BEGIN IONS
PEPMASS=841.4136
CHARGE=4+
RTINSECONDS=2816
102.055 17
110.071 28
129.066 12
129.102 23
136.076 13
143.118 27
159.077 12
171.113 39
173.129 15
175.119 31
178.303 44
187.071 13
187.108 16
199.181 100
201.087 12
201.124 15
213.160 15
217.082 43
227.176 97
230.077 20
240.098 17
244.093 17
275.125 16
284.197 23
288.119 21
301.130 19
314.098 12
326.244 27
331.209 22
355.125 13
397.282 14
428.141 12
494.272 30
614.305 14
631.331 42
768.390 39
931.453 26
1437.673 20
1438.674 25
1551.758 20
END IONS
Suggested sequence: LLVAVTDAEQDVNDESIITM(+31.99)NKYHHYGVR
Confidence: 35%
Neutral mass: 3361.625 Da
Marked peaks:
102.055  imm. E
110.071  imm. H
136.076  imm. Y
143.118  internal-VA-CO
159.077  internal-DA-CO
171.113  internal-VA
173.129  internal-VT-CO
175.119  y1
187.071  internal-DA
199.181  a2
201.087  internal-AE
201.124  internal-VT
213.160  internal-LV
217.082  internal-TD
227.176  b2
230.077  internal-ND
244.093  internal-QD
275.125  internal-HH
284.197  internal-LVA
288.119  internal-TDA
301.130  internal-YH
326.244  b3
331.209  y3
397.282  b4
494.272  y4
614.305  y5-NH3
631.331  y5
768.390  y6
931.453  y7
1437.673  y11
1438.674  y11 iso1

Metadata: The sample was sourced from Scylla paramamosain. Protease: trypsin. For these measurements the instrument was Orbitrap Fusion Lumos and fragmentation was done by HCD.